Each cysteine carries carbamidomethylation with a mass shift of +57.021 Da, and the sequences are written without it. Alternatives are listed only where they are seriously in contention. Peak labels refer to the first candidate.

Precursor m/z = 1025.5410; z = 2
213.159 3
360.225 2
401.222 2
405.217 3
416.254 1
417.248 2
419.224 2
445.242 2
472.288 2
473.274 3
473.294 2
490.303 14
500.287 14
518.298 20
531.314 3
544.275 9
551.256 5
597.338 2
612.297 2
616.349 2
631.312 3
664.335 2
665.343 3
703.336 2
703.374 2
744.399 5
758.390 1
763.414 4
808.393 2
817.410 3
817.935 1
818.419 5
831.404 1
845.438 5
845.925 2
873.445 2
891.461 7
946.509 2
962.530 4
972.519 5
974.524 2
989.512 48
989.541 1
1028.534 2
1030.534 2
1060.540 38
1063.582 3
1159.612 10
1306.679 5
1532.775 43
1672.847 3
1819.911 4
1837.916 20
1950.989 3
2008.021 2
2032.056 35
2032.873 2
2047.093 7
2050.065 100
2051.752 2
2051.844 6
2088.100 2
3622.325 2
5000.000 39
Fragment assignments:
ion	m/z
precursor	2050.07
y8	989.51
y13	1532.78
y9	1060.54
y16	1837.92
b5	518.30
a5	490.30
b5-H2O	500.29
y10	1159.61
internal PEFVA	544.28
b8	891.46
y11	1306.68
b9-H2O	972.52
b7	744.40
y4	551.26
y6	763.41
y16-H2O	1819.91
y14(2+)	817.41
y17	1950.99
b2	213.16
y15-H2O	1672.85
b8-H2O	873.45
y5	664.34
y15(2+)	845.93
b4	417.25
b6-H2O	597.34
b3	360.23
Rank 1: VLFGTPEFVAPEVINFDR [very strong]
PTMs: none
Calculated monoisotopic mass: 2049.0571 Da
Precursor mass error: +5.0 ppm
Explained intensity: 70%
Cleavages seen: 12 of 17
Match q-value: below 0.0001
Residues the ladder does not order: P6-E7, P11-E12, N15-R18

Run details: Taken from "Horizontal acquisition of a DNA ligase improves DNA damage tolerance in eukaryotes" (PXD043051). Source organism: Adineta vaga. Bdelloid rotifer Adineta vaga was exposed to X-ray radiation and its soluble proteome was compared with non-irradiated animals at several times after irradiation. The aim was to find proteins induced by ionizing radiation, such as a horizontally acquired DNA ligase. The protease here was trypsin. Measured on timsTOF Pro.